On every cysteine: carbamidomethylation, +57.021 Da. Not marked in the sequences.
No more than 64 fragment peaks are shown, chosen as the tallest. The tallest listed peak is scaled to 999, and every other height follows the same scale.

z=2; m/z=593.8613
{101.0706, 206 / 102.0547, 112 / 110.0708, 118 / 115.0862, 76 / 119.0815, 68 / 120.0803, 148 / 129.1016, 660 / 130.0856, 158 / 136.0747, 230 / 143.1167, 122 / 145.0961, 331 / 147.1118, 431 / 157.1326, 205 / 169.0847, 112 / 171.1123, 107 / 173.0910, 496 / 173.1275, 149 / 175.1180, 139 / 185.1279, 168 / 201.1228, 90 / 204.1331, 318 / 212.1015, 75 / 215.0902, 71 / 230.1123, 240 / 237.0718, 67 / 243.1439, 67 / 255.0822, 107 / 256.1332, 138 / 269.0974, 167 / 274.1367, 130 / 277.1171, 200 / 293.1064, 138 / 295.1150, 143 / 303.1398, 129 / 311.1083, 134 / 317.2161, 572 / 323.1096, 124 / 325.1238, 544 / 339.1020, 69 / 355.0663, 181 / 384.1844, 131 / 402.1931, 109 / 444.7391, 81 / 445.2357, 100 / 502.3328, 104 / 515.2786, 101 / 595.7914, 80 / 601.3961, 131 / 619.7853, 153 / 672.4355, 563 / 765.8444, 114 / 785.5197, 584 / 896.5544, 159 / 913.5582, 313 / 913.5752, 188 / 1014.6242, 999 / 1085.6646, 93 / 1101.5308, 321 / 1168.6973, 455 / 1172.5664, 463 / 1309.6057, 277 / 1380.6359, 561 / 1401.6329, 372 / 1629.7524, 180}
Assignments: 147.11 (y(1)), 502.33 (y(4)), 601.40 (y(5)), 672.44 (y(6)), 785.52 (y(7)), 913.58 (y(8)), 1014.62 (y(9)), 1085.66 (y(10)), 173.09 (b(2)), 274.14 (b(3)), 402.19 (b(4)), 515.28 (b(5)), 129.10 (y(1)-H2O), 130.09 (y(1)-NH3), 896.55 (y(8)-NH3), 384.18 (b(4)-H2O), 145.10 (a(2)), 101.07 (imm. Q)
What it could be: {"TATQLAVNKIK": "99%"}
Formula: C52H95N15O16 | Calculated monoisotopic mass: 1185.7081 Da | Precursor error: -0.1 ppm | Matched intensity: 39% | Bonds covered: 8 of 10 | Precursor neutral mass: 1185.708 Da

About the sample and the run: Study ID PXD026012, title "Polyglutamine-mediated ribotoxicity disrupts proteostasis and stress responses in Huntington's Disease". Species listed for the study: Homo sapiens and Mus musculus. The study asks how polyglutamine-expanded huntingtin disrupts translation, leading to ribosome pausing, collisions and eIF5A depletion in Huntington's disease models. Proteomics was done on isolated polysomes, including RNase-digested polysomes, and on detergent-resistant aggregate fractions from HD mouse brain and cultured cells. Recorded for this sample: method: HCD, Orbitrap MS/MS peak list (MaxQuant). The peptides come from proteins digested with trypsin. These are deconvoluted peaks, so an ion of higher charge, the precursor included, can appear at its 1+ m/z.